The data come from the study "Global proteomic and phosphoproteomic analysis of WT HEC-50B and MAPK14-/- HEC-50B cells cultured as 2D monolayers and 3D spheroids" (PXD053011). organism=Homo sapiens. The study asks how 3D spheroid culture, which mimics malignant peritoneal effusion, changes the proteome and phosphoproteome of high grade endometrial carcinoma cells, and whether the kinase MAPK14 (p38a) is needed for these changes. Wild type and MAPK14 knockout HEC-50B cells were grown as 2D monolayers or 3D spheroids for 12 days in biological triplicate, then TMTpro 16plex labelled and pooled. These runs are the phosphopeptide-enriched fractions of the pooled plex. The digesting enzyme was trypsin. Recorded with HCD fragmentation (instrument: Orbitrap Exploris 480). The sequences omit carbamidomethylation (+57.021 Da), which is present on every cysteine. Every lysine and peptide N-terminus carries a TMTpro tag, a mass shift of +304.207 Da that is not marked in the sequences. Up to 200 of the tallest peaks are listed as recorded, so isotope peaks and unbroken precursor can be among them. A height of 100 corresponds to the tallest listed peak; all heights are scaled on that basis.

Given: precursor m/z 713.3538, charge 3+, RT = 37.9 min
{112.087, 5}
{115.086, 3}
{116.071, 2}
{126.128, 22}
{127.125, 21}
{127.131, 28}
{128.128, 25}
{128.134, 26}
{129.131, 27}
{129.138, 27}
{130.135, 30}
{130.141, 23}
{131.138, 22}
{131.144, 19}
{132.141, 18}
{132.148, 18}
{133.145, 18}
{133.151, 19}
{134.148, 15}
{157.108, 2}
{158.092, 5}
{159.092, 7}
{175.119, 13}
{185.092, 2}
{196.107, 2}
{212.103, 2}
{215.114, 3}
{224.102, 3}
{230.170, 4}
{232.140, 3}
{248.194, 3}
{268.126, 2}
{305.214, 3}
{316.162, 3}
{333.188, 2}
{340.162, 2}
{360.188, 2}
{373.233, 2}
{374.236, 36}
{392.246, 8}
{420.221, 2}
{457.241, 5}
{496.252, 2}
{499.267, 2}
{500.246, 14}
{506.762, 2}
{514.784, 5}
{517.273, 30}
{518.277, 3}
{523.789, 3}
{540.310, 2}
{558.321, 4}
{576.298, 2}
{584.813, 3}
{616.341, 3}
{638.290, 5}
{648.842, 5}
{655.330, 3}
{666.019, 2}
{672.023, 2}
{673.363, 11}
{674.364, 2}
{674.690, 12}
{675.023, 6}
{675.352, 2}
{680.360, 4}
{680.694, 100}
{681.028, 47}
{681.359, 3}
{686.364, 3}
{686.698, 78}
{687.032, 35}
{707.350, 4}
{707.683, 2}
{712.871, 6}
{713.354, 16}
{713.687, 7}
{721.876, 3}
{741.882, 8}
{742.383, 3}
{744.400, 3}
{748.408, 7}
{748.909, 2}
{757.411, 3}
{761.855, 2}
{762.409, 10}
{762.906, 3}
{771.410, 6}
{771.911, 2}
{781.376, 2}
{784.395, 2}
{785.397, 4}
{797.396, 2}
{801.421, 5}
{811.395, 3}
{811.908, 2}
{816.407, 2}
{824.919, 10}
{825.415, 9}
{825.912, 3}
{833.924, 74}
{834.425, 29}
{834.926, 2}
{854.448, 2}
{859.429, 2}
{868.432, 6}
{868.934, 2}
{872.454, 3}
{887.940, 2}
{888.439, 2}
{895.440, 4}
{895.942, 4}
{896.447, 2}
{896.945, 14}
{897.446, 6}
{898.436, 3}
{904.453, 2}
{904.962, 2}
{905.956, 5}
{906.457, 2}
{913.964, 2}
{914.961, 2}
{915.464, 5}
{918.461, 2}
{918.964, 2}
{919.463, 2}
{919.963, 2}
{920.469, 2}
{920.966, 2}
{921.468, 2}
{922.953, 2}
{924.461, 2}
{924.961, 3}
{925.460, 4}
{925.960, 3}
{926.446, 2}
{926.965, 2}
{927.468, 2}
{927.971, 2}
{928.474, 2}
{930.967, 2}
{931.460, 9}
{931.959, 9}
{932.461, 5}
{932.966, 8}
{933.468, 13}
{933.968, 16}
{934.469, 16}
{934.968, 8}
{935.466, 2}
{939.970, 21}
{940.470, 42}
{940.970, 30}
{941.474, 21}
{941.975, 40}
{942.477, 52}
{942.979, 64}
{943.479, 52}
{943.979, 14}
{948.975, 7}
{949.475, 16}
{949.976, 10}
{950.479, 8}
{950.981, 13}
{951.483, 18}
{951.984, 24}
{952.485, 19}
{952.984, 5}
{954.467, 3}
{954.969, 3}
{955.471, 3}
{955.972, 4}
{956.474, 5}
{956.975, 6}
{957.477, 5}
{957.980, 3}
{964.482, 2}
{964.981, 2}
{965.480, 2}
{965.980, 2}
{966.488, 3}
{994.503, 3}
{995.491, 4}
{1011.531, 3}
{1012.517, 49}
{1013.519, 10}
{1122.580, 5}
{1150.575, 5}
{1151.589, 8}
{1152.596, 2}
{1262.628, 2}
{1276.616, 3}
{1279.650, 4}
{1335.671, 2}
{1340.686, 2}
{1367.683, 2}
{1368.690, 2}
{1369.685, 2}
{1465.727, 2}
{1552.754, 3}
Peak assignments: 175.119 y1 +R; 232.140 y2 +G; 333.188 y3 +T; 420.221 y4 +S; 517.273 y5 +P; 616.341 y6 +V; 673.363 y7 +G; 801.421 y8 +Q; 915.464 y9 +N; 1012.517 y10 +P; 506.762 y10^2; 584.813 y11^2 +R; 648.842 y12^2 +Q; 741.882 y13^2 +W; 785.397 y14^2 +S; 833.924 y15^2 +P; 761.855 b10^2; 811.395 b11^2 +V; 157.108 y1-H2O; 158.092 y1-NH3; 215.114 y2-NH3; 316.162 y3-NH3; 499.267 y5-H2O; 500.246 y5-NH3; 784.395 y8-NH3; 898.436 y9-NH3; 994.503 y10-H2O; 995.491 y10-NH3; 1151.589 y11-NH3; 576.298 y11-NH3^2; 1279.650 y12-NH3; 1465.727 y13-NH3; 1552.754 y14-NH3; 824.919 y15-H2O^2; 558.321 b3-H3PO4; 638.290 b3-H2O; 744.400 b4-H3PO4; 872.454 b5-H3PO4; 514.784 b6-H3PO4^2; 762.409 b11-H3PO4^2; 854.448 b13-H3PO4^2; 680.694 precursor-H3PO4^3; 707.350 precursor-H2O^3; 713.354 precursor^3; 185.092 internal-PS; 212.103 internal-PN; 340.162 internal-PNQ; 496.252 internal-PNQGV; 655.330 internal-PSWQR; 112.087 imm. R-NH3; 159.092 imm. W; 305.214 tag ion; 126.128 tag reporter; 127.125 tag reporter; 127.131 tag reporter; 128.128 tag reporter; 128.134 tag reporter; 129.131 tag reporter; 129.138 tag reporter; 130.135 tag reporter; 130.141 tag reporter; 131.138 tag reporter; 131.144 tag reporter; 132.141 tag reporter; 132.148 tag reporter; 133.145 tag reporter; 133.151 tag reporter; 134.148 tag reporter; 518.277 y5 M+1; 674.364 y7 M+1; 681.028 precursor-H3PO4^3 M+1; 681.359 precursor-H3PO4^3 M+2; 707.683 precursor-H2O^3 M+1; 713.687 precursor^3 M+1; 742.383 y13^2 M+1; 762.906 b11-H3PO4^2 M+1; 825.415 y15-H2O^2 M+1; 825.912 y15-H2O^2 M+2; 834.425 y15^2 M+1; 834.926 y15^2 M+2; 1013.519 y10 M+1; 1152.596 y11-NH3 M+1
Peptide matches:
* S(ph)PSWQRPNQGVPSTGR | 0.98
Modifications: phosphorylation on S1
Mass error: +0.2 ppm
Cleavages seen: 15 of 15
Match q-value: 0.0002
Taxon: Homo sapiens
Measured neutral mass: 2137.040 Da
Order not shown by the fragments: none